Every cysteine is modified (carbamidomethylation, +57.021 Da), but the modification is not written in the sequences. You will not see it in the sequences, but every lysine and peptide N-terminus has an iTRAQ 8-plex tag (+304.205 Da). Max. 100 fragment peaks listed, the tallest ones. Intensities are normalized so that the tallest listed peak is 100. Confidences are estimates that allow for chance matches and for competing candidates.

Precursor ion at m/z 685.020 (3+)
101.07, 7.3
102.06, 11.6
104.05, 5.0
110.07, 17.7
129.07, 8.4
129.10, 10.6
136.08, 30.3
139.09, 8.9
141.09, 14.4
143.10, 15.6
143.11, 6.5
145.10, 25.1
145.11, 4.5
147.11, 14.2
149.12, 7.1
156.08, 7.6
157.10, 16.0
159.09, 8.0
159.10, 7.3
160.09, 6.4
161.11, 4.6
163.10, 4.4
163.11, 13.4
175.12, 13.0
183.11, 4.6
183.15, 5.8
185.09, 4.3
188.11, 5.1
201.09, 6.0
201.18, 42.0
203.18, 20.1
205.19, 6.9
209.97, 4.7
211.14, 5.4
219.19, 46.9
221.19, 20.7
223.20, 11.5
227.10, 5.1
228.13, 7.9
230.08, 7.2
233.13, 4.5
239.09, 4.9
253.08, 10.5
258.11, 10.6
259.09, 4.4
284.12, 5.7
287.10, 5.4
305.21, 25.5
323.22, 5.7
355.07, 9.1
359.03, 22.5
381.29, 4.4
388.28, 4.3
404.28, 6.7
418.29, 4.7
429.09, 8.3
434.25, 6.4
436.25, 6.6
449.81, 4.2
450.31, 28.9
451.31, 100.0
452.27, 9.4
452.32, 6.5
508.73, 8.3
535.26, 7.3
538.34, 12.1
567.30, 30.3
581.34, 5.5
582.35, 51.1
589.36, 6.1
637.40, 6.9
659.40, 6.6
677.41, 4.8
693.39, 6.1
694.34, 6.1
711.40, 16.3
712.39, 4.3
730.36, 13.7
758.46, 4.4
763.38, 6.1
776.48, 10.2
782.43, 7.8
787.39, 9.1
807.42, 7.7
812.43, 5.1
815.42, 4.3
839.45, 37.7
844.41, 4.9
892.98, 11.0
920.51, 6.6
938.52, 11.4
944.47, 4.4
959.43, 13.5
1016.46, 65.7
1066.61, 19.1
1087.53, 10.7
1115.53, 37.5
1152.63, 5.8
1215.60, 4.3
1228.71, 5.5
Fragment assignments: 451.31 is y1 | 582.35 is y2 | 711.40 is y3 | 782.43 is y4 | 839.45 is y5 | 938.52 is y6 | 452.27 is b1 | 567.30 is b2 | 730.36 is b3 | 787.39 is b4 | 844.41 is b5 | 959.43 is b6 | 1016.46 is b7 | 1115.53 is b8 | 693.39 is y3-18 | 920.51 is y6-18 | 1087.53 is a8 | 228.13 is int(VGA) | 230.08 is int(GGD) | 258.11 is int(GAE) | 287.10 is int(GGDG) | 102.06 is Imm-E | 104.05 is Imm-M | 136.08 is Imm-Y | 305.21 is intact tag
Assignment: FDYGGDGVVGAEMK (prob. 99%)
Calculated monoisotopic mass: 2052.0448 Da
Share of listed intensity explained: 43%
Backbone bonds with an ion: 13 of 13
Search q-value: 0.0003
Taxon: Penaeus vannamei
Precursor neutral mass: 2052.038 Da

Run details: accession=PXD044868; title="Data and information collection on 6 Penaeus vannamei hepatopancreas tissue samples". Source species: Penaeus vannamei. Experimental condition: material: hepatopancreas; treatment: white spot syndrome virus infection; time: 12 h post infection. enzyme=trypsin. Source instrument: Q Exactive HF.